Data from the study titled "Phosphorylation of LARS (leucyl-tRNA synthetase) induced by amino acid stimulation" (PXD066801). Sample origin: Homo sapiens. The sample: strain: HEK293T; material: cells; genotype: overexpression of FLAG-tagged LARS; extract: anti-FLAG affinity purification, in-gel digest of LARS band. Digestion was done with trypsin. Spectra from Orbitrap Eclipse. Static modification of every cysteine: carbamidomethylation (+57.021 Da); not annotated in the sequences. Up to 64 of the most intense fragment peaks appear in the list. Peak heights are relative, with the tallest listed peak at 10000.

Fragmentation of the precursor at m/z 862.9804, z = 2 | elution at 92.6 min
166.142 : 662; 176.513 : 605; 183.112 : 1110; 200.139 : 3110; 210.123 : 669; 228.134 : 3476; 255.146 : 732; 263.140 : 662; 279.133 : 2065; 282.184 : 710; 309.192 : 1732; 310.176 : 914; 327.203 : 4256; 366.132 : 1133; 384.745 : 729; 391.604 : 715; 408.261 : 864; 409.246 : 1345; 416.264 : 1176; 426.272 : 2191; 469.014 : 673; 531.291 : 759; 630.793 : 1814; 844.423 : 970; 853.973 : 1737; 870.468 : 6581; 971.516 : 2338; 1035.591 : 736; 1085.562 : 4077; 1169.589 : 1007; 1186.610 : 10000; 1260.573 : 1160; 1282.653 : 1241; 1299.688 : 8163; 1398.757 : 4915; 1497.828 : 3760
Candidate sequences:
1) QVVVLTNTPLEDQLR, probability 0.99
Chemical formula: C75H129N21O25 | Matched intensity: 82% | Bonds covered: 9 of 14 | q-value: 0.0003 | Precursor neutral mass: 1723.946 Da
Peak identities: 200.139 = a2, 210.123 = b2-H2O, 228.134 = b2, 309.192 = b3-H2O, 310.176 = b3-NH3, 327.203 = b3, 408.261 = b4-H2O, 409.246 = b4-NH3, 416.264 = y3, 426.272 = b4, 531.291 = y4, 853.973 = precursor-H2O(2+), 870.468 = y7, 971.516 = y8, 1085.562 = y9, 1169.589 = y10-NH3, 1186.610 = y10, 1282.653 = y11-NH3, 1299.688 = y11, 1398.757 = y12, 1497.828 = y13